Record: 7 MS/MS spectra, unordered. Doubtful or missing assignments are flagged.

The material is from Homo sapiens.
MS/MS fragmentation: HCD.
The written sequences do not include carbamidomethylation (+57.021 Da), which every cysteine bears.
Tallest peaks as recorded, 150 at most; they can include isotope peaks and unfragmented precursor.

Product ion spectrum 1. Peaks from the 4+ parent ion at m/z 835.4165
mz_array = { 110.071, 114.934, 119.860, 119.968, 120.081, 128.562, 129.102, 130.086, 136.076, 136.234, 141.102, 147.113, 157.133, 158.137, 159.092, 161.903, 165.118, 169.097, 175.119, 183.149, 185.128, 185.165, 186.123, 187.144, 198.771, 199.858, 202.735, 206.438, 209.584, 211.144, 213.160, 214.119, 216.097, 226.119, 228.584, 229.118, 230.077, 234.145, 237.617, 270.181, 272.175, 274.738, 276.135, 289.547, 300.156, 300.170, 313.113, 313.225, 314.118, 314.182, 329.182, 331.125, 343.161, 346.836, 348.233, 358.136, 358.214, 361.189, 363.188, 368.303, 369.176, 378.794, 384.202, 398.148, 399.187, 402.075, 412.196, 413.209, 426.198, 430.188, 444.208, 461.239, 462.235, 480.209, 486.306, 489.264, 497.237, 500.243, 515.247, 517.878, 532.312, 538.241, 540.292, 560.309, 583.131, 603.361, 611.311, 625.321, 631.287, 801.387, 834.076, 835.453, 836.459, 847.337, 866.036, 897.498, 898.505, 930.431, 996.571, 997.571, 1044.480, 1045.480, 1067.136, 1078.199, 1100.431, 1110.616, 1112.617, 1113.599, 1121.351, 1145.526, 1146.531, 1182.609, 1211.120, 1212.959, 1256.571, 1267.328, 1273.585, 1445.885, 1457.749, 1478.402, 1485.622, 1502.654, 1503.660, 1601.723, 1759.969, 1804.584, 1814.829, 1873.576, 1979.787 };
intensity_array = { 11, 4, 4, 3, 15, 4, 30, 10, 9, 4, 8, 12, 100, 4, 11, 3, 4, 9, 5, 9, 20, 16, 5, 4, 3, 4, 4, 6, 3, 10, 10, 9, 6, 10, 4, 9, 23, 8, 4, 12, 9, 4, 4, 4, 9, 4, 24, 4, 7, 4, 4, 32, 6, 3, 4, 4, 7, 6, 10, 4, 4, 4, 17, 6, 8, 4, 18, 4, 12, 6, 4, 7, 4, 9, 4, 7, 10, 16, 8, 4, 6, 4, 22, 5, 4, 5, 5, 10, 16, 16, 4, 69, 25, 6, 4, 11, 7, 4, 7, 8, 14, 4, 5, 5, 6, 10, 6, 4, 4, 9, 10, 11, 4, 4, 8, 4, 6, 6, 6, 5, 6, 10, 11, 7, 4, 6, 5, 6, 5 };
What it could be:
1. ALDNTLPAGWKPLFVNVNDQTNEGIMHESK, probability 99%
Marked peaks: 147.113 y1, 234.145 y2, 363.188 y3, 500.243 y4, 631.287 y5, 801.387 y7, 930.431 y8, 1044.480 y9, 1145.526 y10, 1273.585 y11, 1502.654 y13, 1601.723 y14, 1814.829 y16, 185.128 b2, 300.156 b3, 515.247 b5, 129.102 y1-H2O, 130.086 y1-NH3, 1485.622 y13-NH3, 497.237 b5-H2O, 157.133 a2, 226.119 internal PAG, 313.113 internal DNT-H2O, 329.182 internal NTL, 331.125 internal DNT, 343.161 internal LDN, 358.136 internal NDQ, 358.214 internal PLF, 361.189 internal FVN, 398.148 internal MHE, 412.196 internal PAGW, 444.208 internal LDNT, 486.306 internal KPLF, 540.292 internal PAGWK, 110.071 H immonium, 120.081 F immonium, 159.092 W immonium, 158.137 a2 M+1, 314.118 internal DNT-H2O M+1, 1045.480 y9 M+1, 1146.531 y10 M+1, 1503.660 y13 M+1

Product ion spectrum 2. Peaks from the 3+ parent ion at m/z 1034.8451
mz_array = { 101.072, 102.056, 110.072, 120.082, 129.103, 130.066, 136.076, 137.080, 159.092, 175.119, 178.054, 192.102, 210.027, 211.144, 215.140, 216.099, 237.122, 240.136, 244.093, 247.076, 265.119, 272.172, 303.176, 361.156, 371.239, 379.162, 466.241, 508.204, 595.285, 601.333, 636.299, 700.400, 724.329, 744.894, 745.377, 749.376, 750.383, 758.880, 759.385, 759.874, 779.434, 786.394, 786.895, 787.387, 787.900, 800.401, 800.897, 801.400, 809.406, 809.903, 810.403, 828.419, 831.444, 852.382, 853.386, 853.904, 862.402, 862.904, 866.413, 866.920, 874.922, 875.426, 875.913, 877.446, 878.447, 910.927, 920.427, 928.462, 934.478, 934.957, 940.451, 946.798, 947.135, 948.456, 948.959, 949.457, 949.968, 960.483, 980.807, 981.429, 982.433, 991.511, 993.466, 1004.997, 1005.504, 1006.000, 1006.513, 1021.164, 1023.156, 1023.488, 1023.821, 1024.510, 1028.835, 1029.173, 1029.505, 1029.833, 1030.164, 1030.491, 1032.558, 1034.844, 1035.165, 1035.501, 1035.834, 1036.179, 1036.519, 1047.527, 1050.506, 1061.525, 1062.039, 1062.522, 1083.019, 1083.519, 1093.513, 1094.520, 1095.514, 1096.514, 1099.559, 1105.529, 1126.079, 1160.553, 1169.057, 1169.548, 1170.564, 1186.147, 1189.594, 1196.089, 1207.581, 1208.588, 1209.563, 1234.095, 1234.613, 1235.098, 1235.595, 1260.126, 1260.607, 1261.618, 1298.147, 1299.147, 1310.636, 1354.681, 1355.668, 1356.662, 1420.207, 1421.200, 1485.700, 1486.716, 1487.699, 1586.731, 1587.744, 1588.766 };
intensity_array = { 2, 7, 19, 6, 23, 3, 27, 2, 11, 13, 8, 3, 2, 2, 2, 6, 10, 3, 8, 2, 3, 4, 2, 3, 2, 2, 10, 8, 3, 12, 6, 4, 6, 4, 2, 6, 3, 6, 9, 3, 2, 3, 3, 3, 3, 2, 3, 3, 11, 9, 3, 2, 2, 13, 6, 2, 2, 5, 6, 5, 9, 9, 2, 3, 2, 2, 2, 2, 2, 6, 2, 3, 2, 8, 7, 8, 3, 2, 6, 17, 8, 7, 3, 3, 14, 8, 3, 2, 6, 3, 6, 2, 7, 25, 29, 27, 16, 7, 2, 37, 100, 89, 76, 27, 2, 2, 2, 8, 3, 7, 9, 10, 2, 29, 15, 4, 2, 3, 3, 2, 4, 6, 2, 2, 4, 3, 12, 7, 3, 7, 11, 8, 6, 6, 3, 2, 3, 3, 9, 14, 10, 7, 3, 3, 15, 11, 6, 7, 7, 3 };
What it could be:
1. YTNEKLQQLFNHTMFILEQEEYQR, probability 99%
Marked peaks: 175.119 y1, 303.176 y2, 466.241 y3, 595.285 y4, 724.329 y5, 852.382 y6, 981.429 y7, 1094.520 y8, 1207.581 y9, 1354.681 y10, 1485.700 y11, 1586.731 y12, 862.402 y13++, 1234.095 y19++, 1298.147 y20++, 946.798 y22+++, 265.119 b2, 379.162 b3, 508.204 b4, 636.299 b5, 749.376 b6, 877.446 b7, 1005.504 b8, 758.880 b12++, 809.406 b13++, 874.922 b14++, 948.456 b15++, 1004.997 b16++, 1061.525 b17++, 1126.079 b18++, 1189.594 y9-H2O, 853.904 y13-NH3++, 910.927 y14-NH3++, 1169.057 y18-NH3++, 361.156 b3-H2O, 800.401 b13-H2O++, 800.897 b13-NH3++, 866.413 b14-NH3++, 1310.636 b21-NH3++, 237.122 a2, 1028.835 precursor-H2O+++, 1029.173 precursor-NH3+++, 1034.844 precursor+++, 216.099 internal TN, 244.093 internal NE, 101.072 Q immonium, 102.056 E immonium, 110.072 H immonium, 120.082 F immonium, 136.076 Y immonium, 137.080 Y immonium M+1, 750.383 b6 M+1, 759.385 b12++ M+1, 801.400 b13-NH3++ M+1, 809.903 b13++ M+1, 810.403 b13++ M+2, 853.386 y6 M+1, 866.920 b14-NH3++ M+1, 875.426 b14++ M+1, 878.447 b7 M+1, 947.135 y22+++ M+1, 948.959 b15++ M+1, 949.457 b15++ M+2, 949.968 b15++ M+3, 982.433 y7 M+1, 1006.513 b8 M+1, 1029.505 precursor-NH3+++ M+1, 1029.833 precursor-NH3+++ M+2, 1030.164 precursor-NH3+++ M+3, 1095.514 y8 M+1, 1096.514 y8 M+2, 1169.548 y18-NH3++ M+1, 1208.588 y9 M+1, 1486.716 y11 M+1, 1587.744 y12 M+1

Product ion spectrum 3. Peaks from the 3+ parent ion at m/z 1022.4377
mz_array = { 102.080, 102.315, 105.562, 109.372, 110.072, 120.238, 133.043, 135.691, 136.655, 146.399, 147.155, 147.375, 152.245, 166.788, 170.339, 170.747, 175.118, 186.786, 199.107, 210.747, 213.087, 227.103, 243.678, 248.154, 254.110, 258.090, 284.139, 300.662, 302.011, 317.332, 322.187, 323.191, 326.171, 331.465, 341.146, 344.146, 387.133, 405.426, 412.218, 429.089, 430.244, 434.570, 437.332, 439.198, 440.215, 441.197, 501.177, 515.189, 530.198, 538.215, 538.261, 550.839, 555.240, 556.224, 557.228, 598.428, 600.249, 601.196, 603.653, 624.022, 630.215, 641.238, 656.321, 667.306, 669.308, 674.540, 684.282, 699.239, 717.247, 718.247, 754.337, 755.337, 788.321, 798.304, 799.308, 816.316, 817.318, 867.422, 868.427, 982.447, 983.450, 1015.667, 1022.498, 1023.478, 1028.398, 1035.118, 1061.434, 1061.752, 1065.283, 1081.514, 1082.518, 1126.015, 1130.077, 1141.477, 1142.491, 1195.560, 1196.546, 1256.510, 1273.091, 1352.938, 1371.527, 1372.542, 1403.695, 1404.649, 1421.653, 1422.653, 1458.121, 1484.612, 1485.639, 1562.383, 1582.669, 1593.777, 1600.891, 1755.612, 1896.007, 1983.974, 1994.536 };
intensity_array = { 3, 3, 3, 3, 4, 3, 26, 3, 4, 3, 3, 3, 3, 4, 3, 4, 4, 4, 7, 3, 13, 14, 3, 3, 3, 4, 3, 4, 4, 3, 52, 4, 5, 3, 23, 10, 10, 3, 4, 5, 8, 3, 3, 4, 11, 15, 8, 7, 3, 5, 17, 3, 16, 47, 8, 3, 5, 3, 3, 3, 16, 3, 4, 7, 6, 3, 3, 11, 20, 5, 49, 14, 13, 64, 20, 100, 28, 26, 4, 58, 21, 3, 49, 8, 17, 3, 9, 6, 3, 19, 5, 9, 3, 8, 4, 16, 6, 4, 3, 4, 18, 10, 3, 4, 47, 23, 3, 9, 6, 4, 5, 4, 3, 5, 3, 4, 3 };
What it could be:
1. DFDHDSVPDIDDICPENVDISETDFR, probability 99%
Marked peaks: 175.118 y1, 322.187 y2, 538.261 y4, 667.306 y5, 754.337 y6, 867.422 y7, 982.447 y8, 1081.514 y9, 1195.560 y10, 1421.653 y12, 515.189 b4, 630.215 b5, 717.247 b6, 816.316 b7, 1028.398 b9, 1141.477 b10, 1256.510 b11, 1371.527 b12, 1484.612 b13, 699.239 b6-H2O, 798.304 b7-H2O, 788.321 a7, 199.107 internal PE-CO, 213.087 internal PD, 227.103 internal PE, 258.090 internal CP, 326.171 internal PDI, 341.146 internal PEN, 344.146 internal DID, 387.133 internal CPE, 440.215 internal PENV, 441.197 internal PDID, 501.177 internal CPEN, 555.240 internal PENVD, 556.224 internal PDIDD, 669.308 internal PDIDDI, 110.072 H immonium, 133.043 C(cam) immonium, 323.191 y2 M+1, 557.228 internal PDIDD M+1, 718.247 b6 M+1, 755.337 y6 M+1, 799.308 b7-H2O M+1, 817.318 b7 M+1, 868.427 y7 M+1, 983.450 y8 M+1, 1082.518 y9 M+1, 1372.542 b12 M+1, 1422.653 y12 M+1

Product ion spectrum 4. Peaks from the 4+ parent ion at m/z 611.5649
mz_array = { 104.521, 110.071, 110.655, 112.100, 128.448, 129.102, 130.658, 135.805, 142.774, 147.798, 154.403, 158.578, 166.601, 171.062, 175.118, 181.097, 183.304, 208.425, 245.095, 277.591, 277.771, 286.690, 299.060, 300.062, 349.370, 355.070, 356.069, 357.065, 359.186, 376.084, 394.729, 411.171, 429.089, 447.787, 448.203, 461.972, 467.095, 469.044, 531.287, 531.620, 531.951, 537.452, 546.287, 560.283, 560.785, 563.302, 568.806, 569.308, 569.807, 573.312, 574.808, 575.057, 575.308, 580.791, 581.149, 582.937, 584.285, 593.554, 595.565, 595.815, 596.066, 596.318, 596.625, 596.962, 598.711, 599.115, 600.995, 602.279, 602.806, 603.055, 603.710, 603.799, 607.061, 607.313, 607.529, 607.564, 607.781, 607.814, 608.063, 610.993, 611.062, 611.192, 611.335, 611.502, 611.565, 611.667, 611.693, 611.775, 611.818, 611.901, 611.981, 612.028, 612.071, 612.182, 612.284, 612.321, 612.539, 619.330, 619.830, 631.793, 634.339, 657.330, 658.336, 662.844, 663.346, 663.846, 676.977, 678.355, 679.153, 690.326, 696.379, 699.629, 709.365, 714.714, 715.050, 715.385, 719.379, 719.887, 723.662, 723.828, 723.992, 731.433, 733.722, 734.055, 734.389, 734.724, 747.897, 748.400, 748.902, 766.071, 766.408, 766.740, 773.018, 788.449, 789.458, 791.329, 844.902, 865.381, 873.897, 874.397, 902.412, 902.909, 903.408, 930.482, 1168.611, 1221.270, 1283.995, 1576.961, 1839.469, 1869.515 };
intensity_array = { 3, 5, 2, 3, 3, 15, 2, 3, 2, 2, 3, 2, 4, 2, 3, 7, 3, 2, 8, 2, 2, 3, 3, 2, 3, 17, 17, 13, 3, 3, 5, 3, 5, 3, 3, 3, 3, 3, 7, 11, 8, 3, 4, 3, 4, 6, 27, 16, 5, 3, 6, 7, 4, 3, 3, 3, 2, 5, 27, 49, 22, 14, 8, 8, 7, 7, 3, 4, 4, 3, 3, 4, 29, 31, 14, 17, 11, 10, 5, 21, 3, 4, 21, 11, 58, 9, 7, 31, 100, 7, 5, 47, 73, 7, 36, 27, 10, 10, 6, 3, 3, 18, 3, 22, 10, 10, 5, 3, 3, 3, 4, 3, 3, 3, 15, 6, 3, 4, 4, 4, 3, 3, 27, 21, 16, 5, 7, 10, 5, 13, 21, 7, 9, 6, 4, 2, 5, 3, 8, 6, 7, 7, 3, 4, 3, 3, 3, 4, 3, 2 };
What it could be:
1. M[Oxidation]PGGPKPGGGPGLSTPGGHPKPPHRG, probability 90%
Marked peaks: 563.302 y5, 788.449 y7, 394.729 y7++, 568.806 y11++, 619.330 y12++, 662.844 y13++, 747.897 y15++, 531.287 y16+++, 930.482 y20++, 714.714 y23+++, 733.722 y24+++, 766.071 y25+++, 574.808 y25++++, 245.095 b2, 584.285 b6, 560.283 b13++, 603.799 b14++, 181.097 b2-CH4SO, 595.565 precursor-CH4SO++++, 607.061 precursor-H2O++++, 607.313 precursor-NH3++++, 611.565 precursor++++, 110.071 H immonium, 531.620 y16+++ M+1, 531.951 y16+++ M+2, 560.785 b13++ M+1, 569.308 y11++ M+1, 569.807 y11++ M+2, 575.057 y25++++ M+1, 575.308 y25++++ M+2, 595.815 precursor-CH4SO++++ M+1, 596.066 precursor-CH4SO++++ M+2, 596.318 precursor-CH4SO++++ M+3, 607.564 precursor-NH3++++ M+1, 607.814 precursor-NH3++++ M+2, 608.063 precursor-NH3++++ M+3, 619.830 y12++ M+1, 663.346 y13++ M+1, 663.846 y13++ M+2, 734.055 y24+++ M+1, 734.389 y24+++ M+2, 734.724 y24+++ M+3, 748.400 y15++ M+1, 748.902 y15++ M+2, 766.408 y25+++ M+1, 766.740 y25+++ M+2, 789.458 y7 M+1

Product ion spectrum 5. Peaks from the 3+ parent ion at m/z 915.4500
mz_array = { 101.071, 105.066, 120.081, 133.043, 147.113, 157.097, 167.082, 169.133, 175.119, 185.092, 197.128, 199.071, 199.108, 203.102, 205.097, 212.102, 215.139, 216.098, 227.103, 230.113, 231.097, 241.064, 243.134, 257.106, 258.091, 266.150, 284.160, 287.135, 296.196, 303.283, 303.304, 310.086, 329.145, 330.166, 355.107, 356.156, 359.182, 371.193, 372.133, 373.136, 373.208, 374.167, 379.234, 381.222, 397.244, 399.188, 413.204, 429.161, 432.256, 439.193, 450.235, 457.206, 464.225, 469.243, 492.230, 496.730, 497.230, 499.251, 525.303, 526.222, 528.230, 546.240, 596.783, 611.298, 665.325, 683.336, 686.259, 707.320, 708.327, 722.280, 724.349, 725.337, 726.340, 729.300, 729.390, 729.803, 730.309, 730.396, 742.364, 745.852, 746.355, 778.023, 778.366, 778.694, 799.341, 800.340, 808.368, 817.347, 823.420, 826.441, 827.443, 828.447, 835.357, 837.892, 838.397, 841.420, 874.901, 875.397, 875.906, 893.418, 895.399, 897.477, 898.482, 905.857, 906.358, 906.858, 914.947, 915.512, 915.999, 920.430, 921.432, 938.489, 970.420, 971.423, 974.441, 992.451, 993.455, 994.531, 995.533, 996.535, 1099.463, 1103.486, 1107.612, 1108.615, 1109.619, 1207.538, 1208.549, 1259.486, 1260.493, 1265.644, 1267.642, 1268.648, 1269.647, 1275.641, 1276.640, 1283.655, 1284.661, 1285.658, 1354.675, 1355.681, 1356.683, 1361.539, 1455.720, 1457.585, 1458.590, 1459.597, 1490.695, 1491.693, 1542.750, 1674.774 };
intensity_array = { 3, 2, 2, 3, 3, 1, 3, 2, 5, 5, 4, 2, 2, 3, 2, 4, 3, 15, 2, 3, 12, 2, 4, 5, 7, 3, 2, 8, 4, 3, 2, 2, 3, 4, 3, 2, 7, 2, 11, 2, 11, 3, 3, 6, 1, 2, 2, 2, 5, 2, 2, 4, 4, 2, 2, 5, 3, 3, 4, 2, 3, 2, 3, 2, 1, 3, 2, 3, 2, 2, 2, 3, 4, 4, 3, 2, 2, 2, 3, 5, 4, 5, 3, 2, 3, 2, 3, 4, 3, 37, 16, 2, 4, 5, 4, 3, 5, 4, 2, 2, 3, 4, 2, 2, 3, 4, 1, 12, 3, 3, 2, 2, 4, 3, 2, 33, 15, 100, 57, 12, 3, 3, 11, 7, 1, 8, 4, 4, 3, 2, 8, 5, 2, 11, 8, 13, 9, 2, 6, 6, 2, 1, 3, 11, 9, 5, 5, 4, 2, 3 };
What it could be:
1. [Carbamyl]-QKCLDARSQASTSCLPAPPAESVAR as its M+1 isotope, probability 90%
Marked peaks: 175.119 y1, 432.256 y4, 729.390 y7, 826.441 y8, 897.477 y9, 994.531 y10, 1107.612 y11, 1267.642 y12, 1354.675 y13, 1455.720 y14, 1542.750 y15, 266.150 internal PAP, 287.135 internal SQA, 374.167 internal SQAS, 379.234 internal LPAP, 101.071 Q immonium, 133.043 C(cam) immonium, 730.396 y7 M+1, 827.443 y8 M+1, 828.447 y8 M+2, 898.482 y9 M+1, 995.533 y10 M+1, 996.535 y10 M+2, 1108.615 y11 M+1, 1109.619 y11 M+2, 1268.648 y12 M+1, 1269.647 y12 M+2, 1355.681 y13 M+1, 1356.683 y13 M+2
Another precursor seems to contribute: TEVSEPVVTQPSPSVSQPSTSQSEEK [z=3] - 147.113 y1, 231.097 b2, 330.166 b3, 492.230 y4, 546.240 b5, 707.320 y6, 742.364 b7, 808.368 y7, 895.399 y8, 992.451 y9, 1207.538 y11, 1490.695 y14, 1674.774 y16

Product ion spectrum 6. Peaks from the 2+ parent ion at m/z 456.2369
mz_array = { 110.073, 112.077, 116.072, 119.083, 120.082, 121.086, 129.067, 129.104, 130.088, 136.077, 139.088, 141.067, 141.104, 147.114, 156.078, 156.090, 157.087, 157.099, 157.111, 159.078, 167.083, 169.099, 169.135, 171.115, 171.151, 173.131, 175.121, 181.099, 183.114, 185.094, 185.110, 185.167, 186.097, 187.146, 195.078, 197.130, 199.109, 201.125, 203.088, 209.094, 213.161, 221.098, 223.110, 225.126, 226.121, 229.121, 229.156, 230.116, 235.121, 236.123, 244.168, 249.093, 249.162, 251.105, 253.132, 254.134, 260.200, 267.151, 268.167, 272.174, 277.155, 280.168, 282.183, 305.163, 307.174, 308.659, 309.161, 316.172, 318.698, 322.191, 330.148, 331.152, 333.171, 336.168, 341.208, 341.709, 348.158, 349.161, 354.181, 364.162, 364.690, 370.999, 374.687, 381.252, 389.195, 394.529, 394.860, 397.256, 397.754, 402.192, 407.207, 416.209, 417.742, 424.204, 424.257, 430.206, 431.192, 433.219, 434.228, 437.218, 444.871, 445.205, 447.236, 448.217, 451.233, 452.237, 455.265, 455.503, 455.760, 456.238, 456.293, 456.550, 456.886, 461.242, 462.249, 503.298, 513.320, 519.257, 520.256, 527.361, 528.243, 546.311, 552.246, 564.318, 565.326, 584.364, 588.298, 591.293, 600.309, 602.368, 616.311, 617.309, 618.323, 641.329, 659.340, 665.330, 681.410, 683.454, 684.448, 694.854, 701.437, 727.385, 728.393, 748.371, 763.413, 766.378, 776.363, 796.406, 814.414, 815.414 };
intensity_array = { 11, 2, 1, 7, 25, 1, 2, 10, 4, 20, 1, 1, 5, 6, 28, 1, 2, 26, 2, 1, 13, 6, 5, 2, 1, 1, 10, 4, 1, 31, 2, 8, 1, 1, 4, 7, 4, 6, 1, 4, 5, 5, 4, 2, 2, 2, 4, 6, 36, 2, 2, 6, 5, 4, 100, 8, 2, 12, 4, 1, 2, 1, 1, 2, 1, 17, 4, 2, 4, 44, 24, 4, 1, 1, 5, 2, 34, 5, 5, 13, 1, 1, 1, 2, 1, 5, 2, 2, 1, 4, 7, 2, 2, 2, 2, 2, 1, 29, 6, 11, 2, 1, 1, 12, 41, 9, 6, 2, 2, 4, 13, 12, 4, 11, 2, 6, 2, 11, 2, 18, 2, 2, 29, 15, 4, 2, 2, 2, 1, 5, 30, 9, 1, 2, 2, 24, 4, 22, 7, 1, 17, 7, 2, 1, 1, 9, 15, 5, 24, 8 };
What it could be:
1. PSYLPTPH, probability 99%
Marked peaks: 156.078 y1, 253.132 y2, 354.181 y3, 451.233 y4, 226.121 y4++, 564.318 y5, 727.385 y6, 814.414 y7, 185.094 b2, 348.158 b3, 461.242 b4, 659.340 b6, 235.121 y2-H2O, 336.168 y3-H2O, 433.219 y4-H2O, 546.311 y5-H2O, 796.406 y7-H2O, 167.083 b2-H2O, 330.148 b3-H2O, 641.329 b6-H2O, 157.099 a2, 447.236 precursor-H2O++, 456.238 precursor++, 171.115 internal PT-CO, 181.099 internal PT-H2O, 199.109 internal PT, 223.110 internal SY-CO, 249.162 internal YL-CO, 251.105 internal SY, 277.155 internal YL, 110.073 H immonium, 136.077 Y immonium, 186.097 b2 M+1, 236.123 y2-H2O M+1, 254.134 y2 M+1, 331.152 b3-H2O M+1, 349.161 b3 M+1, 452.237 y4 M+1, 462.249 b4 M+1, 565.326 y5 M+1, 728.393 y6 M+1, 815.414 y7 M+1

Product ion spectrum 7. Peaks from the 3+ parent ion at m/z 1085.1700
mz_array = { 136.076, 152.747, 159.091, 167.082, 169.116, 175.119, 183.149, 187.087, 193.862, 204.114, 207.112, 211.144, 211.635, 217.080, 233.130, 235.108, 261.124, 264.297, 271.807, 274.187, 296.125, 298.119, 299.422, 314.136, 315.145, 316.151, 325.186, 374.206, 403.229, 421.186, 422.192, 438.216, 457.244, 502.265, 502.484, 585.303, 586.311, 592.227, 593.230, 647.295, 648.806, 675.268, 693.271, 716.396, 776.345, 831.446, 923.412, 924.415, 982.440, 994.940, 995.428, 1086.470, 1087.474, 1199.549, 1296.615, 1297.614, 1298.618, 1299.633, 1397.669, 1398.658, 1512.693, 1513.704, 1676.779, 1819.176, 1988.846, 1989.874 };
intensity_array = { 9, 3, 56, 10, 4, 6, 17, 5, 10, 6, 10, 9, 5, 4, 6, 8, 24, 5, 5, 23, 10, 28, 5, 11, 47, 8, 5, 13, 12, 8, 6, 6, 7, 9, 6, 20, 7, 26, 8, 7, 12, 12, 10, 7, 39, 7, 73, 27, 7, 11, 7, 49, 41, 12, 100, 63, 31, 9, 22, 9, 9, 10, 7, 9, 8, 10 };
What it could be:
1. SFWQPYIQTLPSEYDTPLYFEEDEVR as its M+1 isotope, probability 35%
2. SFWQPYIQ[Deamidated]TLPSEYDTPLYFEEDEVR, probability 30%
3. SFWQ[Deamidated]PYIQTLPSEYDTPLYFEEDEVR, probability 25%
Marked peaks (first sequence): 175.119 y1, 274.187 y2, 403.229 y3, 647.295 y5, 776.345 y6, 923.412 y7, 1199.549 y9, 1296.615 y10, 648.806 y10++, 1397.669 y11, 1512.693 y12, 1988.846 y16, 994.940 y16++, 235.108 b2, 421.186 b3, 315.145 y5-H2O++, 207.112 a2, 183.149 internal LP-CO, 211.144 internal LP, 217.080 internal SE, 233.130 internal PY-CO, 261.124 internal PY, 296.125 internal PSE-H2O, 314.136 internal PSE, 374.206 internal PYI, 502.265 internal QPYI, 592.227 internal PSEYD, 693.271 internal PSEYDT, 716.396 internal PYIQTL, 136.076 Y immonium, 159.091 W immonium, 593.230 internal PSEYD M+1, 924.415 y7 M+1, 1297.614 y10 M+1, 1298.618 y10 M+2, 1513.704 y12 M+1